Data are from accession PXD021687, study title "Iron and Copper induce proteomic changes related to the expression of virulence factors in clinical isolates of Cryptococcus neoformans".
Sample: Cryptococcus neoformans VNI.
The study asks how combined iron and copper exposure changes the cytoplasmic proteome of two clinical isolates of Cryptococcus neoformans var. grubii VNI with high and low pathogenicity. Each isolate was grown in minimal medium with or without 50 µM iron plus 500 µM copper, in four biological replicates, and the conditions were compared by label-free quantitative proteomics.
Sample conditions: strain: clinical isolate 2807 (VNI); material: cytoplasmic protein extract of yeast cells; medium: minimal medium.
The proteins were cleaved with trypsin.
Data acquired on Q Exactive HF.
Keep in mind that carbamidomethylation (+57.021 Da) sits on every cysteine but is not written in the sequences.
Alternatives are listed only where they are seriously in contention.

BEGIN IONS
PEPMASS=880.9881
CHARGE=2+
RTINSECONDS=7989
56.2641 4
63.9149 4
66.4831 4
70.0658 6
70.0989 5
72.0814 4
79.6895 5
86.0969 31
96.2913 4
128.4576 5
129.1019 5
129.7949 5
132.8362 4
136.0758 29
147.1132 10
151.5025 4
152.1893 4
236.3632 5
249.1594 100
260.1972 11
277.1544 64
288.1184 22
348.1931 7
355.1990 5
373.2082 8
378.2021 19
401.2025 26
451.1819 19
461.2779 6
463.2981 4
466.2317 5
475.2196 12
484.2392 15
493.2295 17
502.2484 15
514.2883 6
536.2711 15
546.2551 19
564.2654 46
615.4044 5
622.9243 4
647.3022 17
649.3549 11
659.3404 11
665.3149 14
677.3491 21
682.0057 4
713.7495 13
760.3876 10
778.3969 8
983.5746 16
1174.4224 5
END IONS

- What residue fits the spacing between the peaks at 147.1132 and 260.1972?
  Gap 113.0840: leucine or isoleucine (L/I), residue mass 113.0841.

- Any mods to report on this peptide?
  No modification to report.

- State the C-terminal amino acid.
  Lysine [K].

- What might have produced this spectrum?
  1. YITDALTPAEALEILK (very high, 99%)

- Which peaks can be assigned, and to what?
  * 147.1132 = y1
* 260.1972 = y2
* 615.4044 = y5
* 983.5746 = y9
* 277.1544 = b2
* 378.2021 = b3
* 493.2295 = b4
* 564.2654 = b5
* 677.3491 = b6
* 778.3969 = b7
* 129.1019 = y1-H2O
* 475.2196 = b4-H2O
* 546.2551 = b5-H2O
* 659.3404 = b6-H2O
* 760.3876 = b7-H2O
* 249.1594 = a2
* 536.2711 = a5
* 649.3549 = a6
* 288.1184 = internal TDA
* 401.2025 = internal ITDA
* 70.0658 = Imm-P
* 86.0969 = Imm-L/I
* 136.0758 = Imm-Y

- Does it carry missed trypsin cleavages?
  No missed sites.